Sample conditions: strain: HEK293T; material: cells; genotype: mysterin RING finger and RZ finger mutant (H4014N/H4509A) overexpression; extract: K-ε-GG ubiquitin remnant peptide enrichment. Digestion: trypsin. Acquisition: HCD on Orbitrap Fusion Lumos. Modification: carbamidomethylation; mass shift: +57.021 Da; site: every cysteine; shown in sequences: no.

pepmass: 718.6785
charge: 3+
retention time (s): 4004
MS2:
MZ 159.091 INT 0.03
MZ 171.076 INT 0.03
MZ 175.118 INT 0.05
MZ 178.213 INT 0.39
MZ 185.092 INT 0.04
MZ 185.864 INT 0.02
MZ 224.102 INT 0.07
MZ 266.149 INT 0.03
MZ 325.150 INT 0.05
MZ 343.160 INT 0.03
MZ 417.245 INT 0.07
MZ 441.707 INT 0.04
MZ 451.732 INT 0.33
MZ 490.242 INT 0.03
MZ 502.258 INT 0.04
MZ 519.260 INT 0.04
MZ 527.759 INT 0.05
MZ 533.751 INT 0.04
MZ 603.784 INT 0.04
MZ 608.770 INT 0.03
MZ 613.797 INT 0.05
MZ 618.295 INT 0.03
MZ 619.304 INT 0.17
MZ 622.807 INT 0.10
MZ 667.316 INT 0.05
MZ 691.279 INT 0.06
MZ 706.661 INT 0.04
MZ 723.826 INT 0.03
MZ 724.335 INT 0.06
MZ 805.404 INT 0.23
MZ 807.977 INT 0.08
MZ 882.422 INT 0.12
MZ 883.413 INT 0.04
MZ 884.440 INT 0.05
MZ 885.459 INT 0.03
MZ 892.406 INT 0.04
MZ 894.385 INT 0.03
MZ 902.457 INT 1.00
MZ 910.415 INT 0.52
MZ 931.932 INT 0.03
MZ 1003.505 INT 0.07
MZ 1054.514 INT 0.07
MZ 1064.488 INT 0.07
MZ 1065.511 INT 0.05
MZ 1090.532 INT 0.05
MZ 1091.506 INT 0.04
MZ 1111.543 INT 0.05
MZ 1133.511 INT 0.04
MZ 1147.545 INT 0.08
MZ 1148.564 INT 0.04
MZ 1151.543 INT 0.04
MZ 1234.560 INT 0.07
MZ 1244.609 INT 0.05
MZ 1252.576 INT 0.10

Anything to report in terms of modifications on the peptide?
No modifications to list.

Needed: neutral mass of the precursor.
2153.014 Da [(m/z − 1.00728) × 3].

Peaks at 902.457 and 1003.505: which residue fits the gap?
Subtraction gives 101.048, which matches the residue mass of threonine (T) (101.048).

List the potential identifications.
  GGSGLSHAGWPGSTPSVSDLER | secure

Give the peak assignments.
902.457 (y8) | 910.415 (b10) | 451.732 (y8++) | 805.404 (y7) | 619.304 (y5) | 882.422 (a10) | 1252.576 (b14) | 622.807 (y12++) | 1064.488 (b12) | 1234.560 (b14-H2O) | 417.245 (y3) | 1003.505 (y9) | 724.335 (b9) | 1090.532 (y10) | 884.440 (y8-H2O) | 667.316 (b8) | 175.118 (y1) | 1244.609 (y12) | 613.797 (y12-H2O++) | 185.092 (internal PS) | 892.406 (b10-H2O) | 502.258 (y9++) | 883.413 (y17-NH3++) | 1133.511 (b13-H2O) | 159.091 (immonium W) | 343.160 (internal PGST)